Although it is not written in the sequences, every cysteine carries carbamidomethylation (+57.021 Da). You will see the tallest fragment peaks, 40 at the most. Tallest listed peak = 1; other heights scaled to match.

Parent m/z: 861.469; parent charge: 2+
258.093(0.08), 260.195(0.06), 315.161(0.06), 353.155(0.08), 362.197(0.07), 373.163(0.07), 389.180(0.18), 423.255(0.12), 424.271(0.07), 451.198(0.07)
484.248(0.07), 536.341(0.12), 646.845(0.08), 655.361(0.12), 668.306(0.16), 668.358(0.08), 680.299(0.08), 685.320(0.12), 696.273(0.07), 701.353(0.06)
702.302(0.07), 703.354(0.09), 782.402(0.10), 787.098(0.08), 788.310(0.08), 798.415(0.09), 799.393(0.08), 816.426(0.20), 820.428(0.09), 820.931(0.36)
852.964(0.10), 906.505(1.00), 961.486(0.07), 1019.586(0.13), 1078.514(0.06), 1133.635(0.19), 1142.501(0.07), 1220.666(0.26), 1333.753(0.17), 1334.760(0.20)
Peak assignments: y2 260.195, y3 423.255, y4 536.341, y7 906.505, y8 1019.586, y9 1133.635, y10 1220.666, y11 1333.753, b4 389.180, b7 703.354, b8 816.426, b3-H2O 258.093, b7-H2O 685.320, b8-H2O 798.415, b8-NH3 799.393, precursor-NH3++ 852.964, y11 iso1 1334.760
Proposed sequence: MGSIISNLPSWIYLK, probability 99%
Chemical formula: C81H128N18O21S
Theoretical neutral mass: 1720.9222 Da
Intensity explained: 60%
Backbone bonds with an ion: 8 of 14
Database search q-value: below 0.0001
Taxon: Homo sapiens
Precursor neutral mass: 1720.923 Da
Specificity: one end was not made by the enzyme
Residues the ladder does not order: M1-I4, P9-W11, L14-K15

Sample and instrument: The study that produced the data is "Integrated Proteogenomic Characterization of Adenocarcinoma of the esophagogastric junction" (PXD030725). The biological material was derived from Homo sapiens. Conditions of this sample: material: esophagogastric junction tissue. Protease used: trypsin. Analysis was carried out on autoflex.